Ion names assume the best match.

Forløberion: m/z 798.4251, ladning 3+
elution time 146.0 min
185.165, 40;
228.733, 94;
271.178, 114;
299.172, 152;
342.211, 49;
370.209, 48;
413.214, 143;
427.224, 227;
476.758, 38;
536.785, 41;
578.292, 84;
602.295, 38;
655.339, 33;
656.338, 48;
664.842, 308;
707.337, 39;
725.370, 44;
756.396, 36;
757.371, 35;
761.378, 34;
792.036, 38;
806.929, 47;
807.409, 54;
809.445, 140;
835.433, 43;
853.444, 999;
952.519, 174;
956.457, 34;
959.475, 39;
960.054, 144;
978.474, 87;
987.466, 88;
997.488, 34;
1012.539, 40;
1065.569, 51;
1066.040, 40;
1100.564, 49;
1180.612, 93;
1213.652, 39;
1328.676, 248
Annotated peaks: 413.21 (y3 +HQ[+0.9840]K), 655.34 (y5 +EI), 756.40 (y6 +T), 853.44 (y7 +P), 427.22 (y7(2+)), 952.52 (y8 +V), 476.76 (y8(2+)), 1180.61 (y10 +DI), 1012.54 (y18(2+)), 299.17 (b4), 370.21 (b5 +A), 987.47 (b11), 1100.56 (b12 +I), 1213.65 (b13 +L), 1328.68 (b14 +D), 664.84 (b14(2+)), 835.43 (y7-18), 656.34 (b14-17(2+)), 271.18 (a4), 959.48 (a11), 578.29 (internal PTEIH), 707.34 (internal PTEIHQ[+0.9840])
Potential peptides:
1. AGGLATTGDKDILDIVPTEIHQ[+0.9840]K (fairly high)
Modifications: deamidation on Q22; Molecular formula: C104H173N27O37; Theoretical neutral mass: 2392.2486 Da; Precursor error: +2.0 ppm; Matched intensity: 75%; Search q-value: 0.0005; Neutral mass: 2392.253 Da

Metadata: The sample material stems from Mus musculus. Conditions of this sample: material: primary hepatocytes; genotype: liver-specific Cluh knockout. Proteolysis: trypsin. Instrument and fragmentation method: Q Exactive, HCD.